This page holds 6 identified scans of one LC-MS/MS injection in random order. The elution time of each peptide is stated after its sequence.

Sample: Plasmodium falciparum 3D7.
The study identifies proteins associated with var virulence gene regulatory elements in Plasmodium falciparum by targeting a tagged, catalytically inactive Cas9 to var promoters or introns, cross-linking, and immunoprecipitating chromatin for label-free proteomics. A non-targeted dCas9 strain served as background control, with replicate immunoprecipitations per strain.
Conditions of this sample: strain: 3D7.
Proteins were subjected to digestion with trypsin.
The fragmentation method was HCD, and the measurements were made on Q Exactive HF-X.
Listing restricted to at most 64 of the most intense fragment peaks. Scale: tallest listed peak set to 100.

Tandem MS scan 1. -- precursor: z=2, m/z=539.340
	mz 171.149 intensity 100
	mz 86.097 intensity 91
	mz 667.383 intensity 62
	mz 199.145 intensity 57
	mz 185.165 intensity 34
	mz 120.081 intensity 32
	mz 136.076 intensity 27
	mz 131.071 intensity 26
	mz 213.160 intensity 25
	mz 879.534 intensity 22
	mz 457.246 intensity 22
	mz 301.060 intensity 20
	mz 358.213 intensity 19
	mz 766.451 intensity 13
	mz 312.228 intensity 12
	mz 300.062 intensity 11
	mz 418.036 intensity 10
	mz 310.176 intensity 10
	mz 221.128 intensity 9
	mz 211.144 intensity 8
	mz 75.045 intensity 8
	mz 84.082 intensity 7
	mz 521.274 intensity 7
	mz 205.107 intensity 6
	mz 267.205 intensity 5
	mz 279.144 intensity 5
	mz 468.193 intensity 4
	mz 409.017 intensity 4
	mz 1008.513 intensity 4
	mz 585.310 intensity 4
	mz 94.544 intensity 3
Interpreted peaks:
310.18  y2 +YK
457.25  y3 +F
667.38  y5 +PI
766.45  y6 +V
879.53  y7 +I
199.15  b2 +VV
312.23  b3 +I
171.15  a2
185.17  int VI-CO
211.14  int PI
213.16  int VI
358.21  int PIF
521.27  int PIFY
84.08  immonium K-NH3
86.10  immonium L/I
120.08  immonium F
136.08  immonium Y
Interpretation: VVIVPIFYK
Match probability: 0.99
Recorded at 74.2 min

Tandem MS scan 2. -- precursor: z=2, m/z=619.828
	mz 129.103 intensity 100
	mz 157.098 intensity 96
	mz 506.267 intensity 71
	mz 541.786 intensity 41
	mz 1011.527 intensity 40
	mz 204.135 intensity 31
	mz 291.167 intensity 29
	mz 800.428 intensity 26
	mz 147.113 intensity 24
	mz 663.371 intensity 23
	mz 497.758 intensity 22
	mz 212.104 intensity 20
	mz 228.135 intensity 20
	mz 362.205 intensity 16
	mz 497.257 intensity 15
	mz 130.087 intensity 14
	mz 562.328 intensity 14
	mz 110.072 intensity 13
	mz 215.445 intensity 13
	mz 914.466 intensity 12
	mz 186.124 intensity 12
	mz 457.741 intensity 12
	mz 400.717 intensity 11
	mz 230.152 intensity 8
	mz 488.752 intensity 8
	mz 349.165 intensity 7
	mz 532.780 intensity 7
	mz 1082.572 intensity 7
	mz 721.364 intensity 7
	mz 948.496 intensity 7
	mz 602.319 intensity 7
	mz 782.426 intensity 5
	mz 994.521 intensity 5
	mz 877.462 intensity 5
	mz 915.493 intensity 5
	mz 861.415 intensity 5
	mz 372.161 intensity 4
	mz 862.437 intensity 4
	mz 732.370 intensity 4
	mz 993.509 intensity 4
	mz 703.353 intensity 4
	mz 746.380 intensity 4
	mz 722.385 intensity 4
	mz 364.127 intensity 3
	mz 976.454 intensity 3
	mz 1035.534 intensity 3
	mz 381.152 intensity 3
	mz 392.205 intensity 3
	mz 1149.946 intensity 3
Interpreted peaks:
147.11  y1 +K
204.14  y2 +G
291.17  y3 +S
362.21  y4 +A
562.33  y6 +SL
663.37  y7 +T
800.43  y8 +H
400.72  y8++
914.47  y9 +N
457.74  y9++
1011.53  y10 +P
506.27  y10++
1082.57  y11 +A
541.79  y11++
157.10  b2 +GV
228.14  b3 +A
877.46  b9
948.50  b10 +A
1035.53  b11 +S
130.09  y1-NH3
186.12  y2-H2O
782.43  y8-H2O
392.21  y8-NH3++
993.51  y10-H2O
497.26  y10-H2O++
497.76  y10-NH3++
532.78  y11-H2O++
129.10  a2
212.10  int PN
349.17  int PNH
110.07  immonium H
Interpretation: GVAPNHTSLASGK
Match probability: 0.99
Recorded at 21.5 min

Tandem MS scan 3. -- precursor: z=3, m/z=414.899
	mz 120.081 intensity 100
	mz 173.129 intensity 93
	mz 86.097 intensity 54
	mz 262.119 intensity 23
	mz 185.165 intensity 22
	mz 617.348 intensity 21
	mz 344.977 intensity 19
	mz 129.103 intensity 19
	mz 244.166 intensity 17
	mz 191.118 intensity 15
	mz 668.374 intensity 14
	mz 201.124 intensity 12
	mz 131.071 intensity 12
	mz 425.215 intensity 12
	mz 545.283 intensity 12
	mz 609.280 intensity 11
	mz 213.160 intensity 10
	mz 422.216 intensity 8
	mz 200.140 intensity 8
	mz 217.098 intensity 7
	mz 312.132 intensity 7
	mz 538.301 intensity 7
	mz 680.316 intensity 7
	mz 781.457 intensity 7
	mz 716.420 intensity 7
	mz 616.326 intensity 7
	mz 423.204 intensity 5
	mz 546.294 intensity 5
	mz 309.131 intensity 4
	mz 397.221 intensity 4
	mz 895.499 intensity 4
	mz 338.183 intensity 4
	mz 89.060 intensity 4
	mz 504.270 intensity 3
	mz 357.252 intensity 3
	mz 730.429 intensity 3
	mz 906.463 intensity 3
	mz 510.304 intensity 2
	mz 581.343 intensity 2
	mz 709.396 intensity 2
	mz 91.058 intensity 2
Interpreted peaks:
244.17  y2 +PK
357.25  y3 +L
581.34  y5 +SH
668.37  y6 +S
781.46  y7 +I
895.50  y8 +N
201.12  b2 +TV
129.10  y1-H2O
173.13  a2
262.12  int FN
312.13  int SSH
338.18  int SHL
425.22  int ISSH
86.10  immonium L/I
120.08  immonium F
Interpretation: TVFNISSHLPK
Match probability: 0.99
Recorded at 46.9 min

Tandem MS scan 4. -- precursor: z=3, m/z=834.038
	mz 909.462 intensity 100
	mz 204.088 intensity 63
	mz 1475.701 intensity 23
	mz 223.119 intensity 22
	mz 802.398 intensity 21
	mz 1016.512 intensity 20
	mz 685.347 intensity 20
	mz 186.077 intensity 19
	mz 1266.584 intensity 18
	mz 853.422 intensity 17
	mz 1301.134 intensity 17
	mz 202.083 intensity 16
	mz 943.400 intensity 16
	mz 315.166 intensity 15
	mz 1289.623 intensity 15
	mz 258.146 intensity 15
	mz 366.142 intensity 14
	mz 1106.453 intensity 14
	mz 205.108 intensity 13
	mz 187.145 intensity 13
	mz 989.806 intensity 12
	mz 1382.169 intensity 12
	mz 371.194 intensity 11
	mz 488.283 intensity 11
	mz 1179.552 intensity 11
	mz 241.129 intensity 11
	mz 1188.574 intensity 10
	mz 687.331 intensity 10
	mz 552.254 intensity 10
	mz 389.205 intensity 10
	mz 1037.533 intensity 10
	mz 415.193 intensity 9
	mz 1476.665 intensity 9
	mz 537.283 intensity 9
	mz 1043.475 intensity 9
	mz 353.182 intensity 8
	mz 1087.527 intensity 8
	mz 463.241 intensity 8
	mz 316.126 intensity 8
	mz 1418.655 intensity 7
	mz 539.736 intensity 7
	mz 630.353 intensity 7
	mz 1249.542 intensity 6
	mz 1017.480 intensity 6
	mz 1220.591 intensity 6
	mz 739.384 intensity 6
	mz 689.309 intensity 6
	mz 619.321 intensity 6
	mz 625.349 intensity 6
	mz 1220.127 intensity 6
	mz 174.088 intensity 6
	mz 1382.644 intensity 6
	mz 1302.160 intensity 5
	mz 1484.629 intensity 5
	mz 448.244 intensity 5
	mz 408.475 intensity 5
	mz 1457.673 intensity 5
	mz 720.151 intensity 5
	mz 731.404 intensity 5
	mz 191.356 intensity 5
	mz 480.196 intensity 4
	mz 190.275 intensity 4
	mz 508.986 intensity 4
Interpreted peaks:
488.28  y4
625.35  y5 +H
739.38  y6 +N
853.42  y7 +N
1179.55  y9 +YY
1266.58  y10 +S
1043.48  y16++
202.08  b2 +NS
316.13  b3 +N
415.19  b4 +V
552.25  b5 +H
943.40  b8 +YNN
1106.45  b9 +Y
1484.63  b12 +QSY
258.15  y2-NH3
1249.54  y10-NH3
689.31  y11-NH3++
174.09  a2
480.20  int NNHN
Interpretation: NSNVHYNNYQSYYNNHNVQK
Match probability: 0.99
Recorded at 30.3 min

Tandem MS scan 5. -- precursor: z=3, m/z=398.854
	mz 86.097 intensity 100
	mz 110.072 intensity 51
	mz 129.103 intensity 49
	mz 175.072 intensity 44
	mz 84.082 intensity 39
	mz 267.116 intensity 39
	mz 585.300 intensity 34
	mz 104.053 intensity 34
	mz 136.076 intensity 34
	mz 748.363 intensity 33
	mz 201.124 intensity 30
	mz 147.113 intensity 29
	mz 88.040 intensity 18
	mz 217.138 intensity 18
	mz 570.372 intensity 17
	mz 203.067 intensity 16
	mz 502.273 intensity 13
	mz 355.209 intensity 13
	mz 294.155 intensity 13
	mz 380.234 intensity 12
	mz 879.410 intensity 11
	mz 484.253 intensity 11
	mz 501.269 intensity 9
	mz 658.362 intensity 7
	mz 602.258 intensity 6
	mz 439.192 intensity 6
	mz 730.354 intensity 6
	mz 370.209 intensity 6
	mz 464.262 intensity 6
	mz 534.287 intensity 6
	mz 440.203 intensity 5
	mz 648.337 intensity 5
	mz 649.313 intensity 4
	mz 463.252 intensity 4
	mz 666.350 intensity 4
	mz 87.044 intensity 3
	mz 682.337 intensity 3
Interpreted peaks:
147.11  y1 +K
355.21  y3 +HA
484.25  y4 +E
585.30  y5 +T
748.36  y6 +Y
879.41  y7 +M
440.20  y7++
203.07  b2 +DS
129.10  y1-H2O
201.12  y2-NH3
730.35  y6-H2O
88.04  a1
175.07  a2
439.19  int TEHA
84.08  immonium K-NH3
86.10  immonium L/I
104.05  immonium M
110.07  immonium H
136.08  immonium Y
Interpretation: DSIMYTEHAK
Match probability: 0.99
Recorded at 27.3 min

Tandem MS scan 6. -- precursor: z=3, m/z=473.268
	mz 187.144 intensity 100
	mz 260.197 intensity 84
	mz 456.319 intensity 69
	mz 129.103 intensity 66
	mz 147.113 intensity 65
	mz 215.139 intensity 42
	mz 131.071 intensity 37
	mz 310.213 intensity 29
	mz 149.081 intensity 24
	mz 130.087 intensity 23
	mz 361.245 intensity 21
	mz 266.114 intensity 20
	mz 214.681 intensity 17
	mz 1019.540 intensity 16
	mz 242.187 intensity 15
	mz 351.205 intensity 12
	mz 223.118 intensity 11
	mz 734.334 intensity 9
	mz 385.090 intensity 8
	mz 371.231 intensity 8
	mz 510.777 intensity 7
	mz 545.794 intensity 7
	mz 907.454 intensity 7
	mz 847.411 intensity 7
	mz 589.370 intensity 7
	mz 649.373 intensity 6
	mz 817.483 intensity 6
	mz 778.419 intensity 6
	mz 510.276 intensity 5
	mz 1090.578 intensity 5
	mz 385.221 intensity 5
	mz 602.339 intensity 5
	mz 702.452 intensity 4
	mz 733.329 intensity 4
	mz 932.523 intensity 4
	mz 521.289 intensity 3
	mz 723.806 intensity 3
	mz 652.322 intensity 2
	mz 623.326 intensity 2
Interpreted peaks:
147.11  y1 +K
589.37  y5
702.45  y6 +I
817.48  y7 +D
932.52  y8 +D
1019.54  y9 +S
510.28  y9++
1090.58  y10 +A
545.79  y10++
602.34  y11++ +L
215.14  b2 +TI
129.10  y1-H2O
130.09  y1-NH3
310.21  b3-H2O
187.14  a2
242.19  int IK
Interpretation: TILASDDINSIKK
Match probability: 0.99
Recorded at 41.3 min